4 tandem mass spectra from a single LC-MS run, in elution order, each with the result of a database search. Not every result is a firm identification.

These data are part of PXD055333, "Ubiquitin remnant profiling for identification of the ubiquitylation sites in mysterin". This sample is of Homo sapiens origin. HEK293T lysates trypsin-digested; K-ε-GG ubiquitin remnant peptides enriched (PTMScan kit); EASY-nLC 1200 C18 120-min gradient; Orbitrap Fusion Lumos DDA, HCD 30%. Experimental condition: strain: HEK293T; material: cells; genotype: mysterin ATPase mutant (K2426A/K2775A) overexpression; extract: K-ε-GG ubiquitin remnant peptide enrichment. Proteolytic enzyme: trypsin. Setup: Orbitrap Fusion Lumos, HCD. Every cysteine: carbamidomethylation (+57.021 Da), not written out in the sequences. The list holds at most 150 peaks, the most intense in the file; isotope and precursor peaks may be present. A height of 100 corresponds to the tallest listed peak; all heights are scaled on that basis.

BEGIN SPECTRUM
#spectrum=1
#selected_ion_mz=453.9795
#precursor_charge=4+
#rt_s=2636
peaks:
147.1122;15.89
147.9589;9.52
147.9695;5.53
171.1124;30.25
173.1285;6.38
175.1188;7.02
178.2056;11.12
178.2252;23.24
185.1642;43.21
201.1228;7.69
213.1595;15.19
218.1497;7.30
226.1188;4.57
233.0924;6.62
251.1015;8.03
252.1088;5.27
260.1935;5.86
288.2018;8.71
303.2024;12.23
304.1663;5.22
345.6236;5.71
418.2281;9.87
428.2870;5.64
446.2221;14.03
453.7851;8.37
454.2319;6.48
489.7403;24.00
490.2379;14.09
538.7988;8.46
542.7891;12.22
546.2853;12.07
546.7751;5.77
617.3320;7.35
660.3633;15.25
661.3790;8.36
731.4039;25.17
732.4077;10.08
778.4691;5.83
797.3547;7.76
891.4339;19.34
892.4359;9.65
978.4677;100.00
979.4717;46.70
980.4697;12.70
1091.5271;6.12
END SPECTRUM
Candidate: unknown

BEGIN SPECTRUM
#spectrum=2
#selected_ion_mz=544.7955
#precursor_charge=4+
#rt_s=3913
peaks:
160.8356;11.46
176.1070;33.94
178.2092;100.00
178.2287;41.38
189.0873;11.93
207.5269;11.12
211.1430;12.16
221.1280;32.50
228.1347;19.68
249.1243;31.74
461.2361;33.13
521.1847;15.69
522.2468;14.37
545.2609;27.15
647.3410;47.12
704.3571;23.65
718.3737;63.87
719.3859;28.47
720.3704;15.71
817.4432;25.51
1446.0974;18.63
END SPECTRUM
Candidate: FTSDTKPIINK[+114.0429]VASVAENK (0.60) or FTSDTK[+114.0429]PIINKVASVAENK (0.25)
Too few site-determining ions to place the modification firmly.
Identified fragments under the best match:
a2: 221.1280
b2: 249.1243
y4: 461.2361
y6: 647.3410
y7: 718.3737
y8: 817.4432

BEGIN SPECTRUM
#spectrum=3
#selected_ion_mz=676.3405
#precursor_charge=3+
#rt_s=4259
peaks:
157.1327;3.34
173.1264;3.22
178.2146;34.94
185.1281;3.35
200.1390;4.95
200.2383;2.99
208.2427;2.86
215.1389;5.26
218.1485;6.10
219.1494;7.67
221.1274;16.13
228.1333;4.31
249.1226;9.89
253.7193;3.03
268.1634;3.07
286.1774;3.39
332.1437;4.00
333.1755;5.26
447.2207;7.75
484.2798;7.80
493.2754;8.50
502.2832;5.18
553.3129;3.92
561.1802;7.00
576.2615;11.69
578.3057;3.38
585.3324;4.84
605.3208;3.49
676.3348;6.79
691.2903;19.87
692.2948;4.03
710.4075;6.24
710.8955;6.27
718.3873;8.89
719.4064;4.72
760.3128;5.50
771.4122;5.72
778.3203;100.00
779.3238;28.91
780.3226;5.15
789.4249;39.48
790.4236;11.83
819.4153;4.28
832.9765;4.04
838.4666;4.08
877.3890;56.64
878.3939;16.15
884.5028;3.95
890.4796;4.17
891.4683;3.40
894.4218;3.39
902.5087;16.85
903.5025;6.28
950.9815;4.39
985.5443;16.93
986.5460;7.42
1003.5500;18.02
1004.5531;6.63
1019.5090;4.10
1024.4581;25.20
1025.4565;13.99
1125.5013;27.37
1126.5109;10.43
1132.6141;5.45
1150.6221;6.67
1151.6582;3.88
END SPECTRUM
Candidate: FGTK[+114.0429]GLAITFVSDENDAK (0.99)
Monoisotopic mass: 2026.0007 Da
Identified fragments:
internal LA-CO: 157.1327
internal LA: 185.1281
y2-H2O: 200.1390
internal IT: 215.1389
y2: 218.1485
internal TF-CO: 221.1274
internal TF: 249.1226
internal AIT-H2O: 268.1634
internal AIT: 286.1774
y3: 333.1755
y4: 447.2207
b9-H2O++: 493.2754
b9++: 502.2832
y5: 576.2615
y6: 691.2903
y6 isotope: 692.2948
b6: 718.3873
y7-H2O: 760.3128
b7-H2O: 771.4122
y7: 778.3203
y7 isotope: 779.3238
y7 2nd isotope: 780.3226
b7: 789.4249
b7 isotope: 790.4236
y8: 877.3890
y8 isotope: 878.3939
b8-H2O: 884.5028
b8: 902.5087
b9-H2O: 985.5443
b9-H2O isotope: 986.5460
b9: 1003.5500
b9 isotope: 1004.5531
y9: 1024.4581
y9 isotope: 1025.4565
y10: 1125.5013
y10 isotope: 1126.5109
b10-H2O: 1132.6141
b10: 1150.6221

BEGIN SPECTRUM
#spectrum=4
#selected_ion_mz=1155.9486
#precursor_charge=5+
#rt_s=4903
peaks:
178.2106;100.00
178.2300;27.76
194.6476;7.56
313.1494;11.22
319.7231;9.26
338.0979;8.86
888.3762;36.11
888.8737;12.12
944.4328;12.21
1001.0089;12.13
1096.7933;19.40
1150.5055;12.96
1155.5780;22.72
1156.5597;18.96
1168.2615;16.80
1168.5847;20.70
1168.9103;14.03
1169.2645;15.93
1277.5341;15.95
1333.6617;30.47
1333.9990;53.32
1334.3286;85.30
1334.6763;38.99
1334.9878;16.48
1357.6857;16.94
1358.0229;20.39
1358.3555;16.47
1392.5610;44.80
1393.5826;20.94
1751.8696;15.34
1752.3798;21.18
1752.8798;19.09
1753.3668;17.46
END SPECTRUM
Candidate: unidentified